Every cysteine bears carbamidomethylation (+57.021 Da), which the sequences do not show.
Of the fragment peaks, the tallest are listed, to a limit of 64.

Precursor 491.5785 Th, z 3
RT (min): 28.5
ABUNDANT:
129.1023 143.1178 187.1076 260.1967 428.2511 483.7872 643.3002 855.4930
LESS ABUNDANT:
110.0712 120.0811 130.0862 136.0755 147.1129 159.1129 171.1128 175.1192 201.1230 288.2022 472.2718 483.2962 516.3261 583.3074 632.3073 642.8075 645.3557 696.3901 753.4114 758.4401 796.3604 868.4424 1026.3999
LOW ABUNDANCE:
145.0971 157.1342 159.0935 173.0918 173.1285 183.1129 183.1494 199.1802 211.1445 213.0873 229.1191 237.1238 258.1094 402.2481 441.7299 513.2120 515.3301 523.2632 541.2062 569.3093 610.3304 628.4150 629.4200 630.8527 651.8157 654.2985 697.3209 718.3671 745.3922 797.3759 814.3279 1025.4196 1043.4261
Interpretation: GLQEYHICPDLK - very high, 99%
Modifications: only the fixed ones
Intensity explained: 37%
Bond coverage: 8 of 11
Neutral mass: 1471.714 Da
Peaks accounted for: 110.0712 = imm(H) | 129.1023 = y1-18 | 130.0862 = y1-17 | 136.0755 = imm(Y) | 143.1178 = a2 | 147.1129 = y1 | 171.1128 = b2 | 260.1967 = y2 | 441.7299 = y7^2+ | 472.2718 = y4 | 523.2632 = y8^2+ | 632.3073 = y5 | 642.8075 = y10-18^2+ | 643.3002 = y10-17^2+ | 651.8157 = y10^2+ | 745.3922 = y6

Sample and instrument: In terms of species, the sample is from Scophthalmus maximus. Sample details: material: liver lipid droplets; time: 48 hours post-injection; treatment: PBS injection (control). For digestion, trypsin was used. Tandem mass spectra were obtained on Q Exactive HF by means of HCD fragmentation.